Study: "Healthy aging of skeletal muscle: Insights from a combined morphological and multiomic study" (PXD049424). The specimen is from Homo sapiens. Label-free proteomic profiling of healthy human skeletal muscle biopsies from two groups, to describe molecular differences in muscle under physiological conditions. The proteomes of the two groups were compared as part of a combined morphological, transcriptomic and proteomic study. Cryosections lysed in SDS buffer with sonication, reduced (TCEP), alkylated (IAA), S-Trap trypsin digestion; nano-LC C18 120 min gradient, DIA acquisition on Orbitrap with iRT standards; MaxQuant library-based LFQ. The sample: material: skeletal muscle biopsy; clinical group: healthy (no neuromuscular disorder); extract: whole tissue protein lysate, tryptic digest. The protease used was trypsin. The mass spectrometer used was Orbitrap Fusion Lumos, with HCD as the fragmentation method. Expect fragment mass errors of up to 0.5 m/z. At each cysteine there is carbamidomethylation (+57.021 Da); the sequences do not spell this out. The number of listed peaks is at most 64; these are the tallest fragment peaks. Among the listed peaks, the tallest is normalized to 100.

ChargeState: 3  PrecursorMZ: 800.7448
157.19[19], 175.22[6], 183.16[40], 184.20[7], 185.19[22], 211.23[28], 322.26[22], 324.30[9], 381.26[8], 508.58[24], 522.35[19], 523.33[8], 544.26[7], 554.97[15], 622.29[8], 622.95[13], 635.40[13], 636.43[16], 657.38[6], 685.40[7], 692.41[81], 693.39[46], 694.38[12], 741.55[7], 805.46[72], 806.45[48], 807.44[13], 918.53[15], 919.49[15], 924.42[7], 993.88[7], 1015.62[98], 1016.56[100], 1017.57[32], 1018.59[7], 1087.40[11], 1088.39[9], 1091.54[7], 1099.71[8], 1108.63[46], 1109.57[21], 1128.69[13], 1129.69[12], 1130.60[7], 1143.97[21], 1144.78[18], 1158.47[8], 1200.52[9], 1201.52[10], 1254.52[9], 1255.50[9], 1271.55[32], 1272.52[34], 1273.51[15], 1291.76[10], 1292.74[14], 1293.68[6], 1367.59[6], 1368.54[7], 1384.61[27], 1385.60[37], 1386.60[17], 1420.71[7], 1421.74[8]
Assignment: IANDN[+0.9840]SLNHEYLPILGLAEFR, low; or IANDNSLN[+0.9840]HEYLPILGLAEFR, very low; or IAN[+0.9840]DNSLNHEYLPILGLAEFR, very low
Localization is not certain.
Protein match: Aspartate aminotransferase, cytoplasmic (GOT1, P17174) | Observed mass: 2399.213 Da
Peak annotations, assuming the first: 157.19: a2 | 175.22: y1 | 185.19: b2 | 322.26: y2 | 508.58: y9++ | 522.35: y4 | 523.33: y4 13C | 635.40: y5 | 692.41: y6 | 805.46: y7 | 806.45: y7 13C | 918.53: y8 | 993.88: y17++ | 1015.62: y9 | 1091.54: b10-H2O | 1099.71: y19-H2O++ | 1108.63: y19++ | 1128.69: y10 | 1129.69: y10 13C | 1143.97: y20++ | 1254.52: b11-H2O | 1255.50: b11-H2O 13C | 1272.52: b11 | 1273.51: b11 13C | 1291.76: y11 | 1367.59: b12-H2O | 1368.54: b12-NH3 | 1385.60: b12 | 1386.60: b12 13C | 1420.71: y12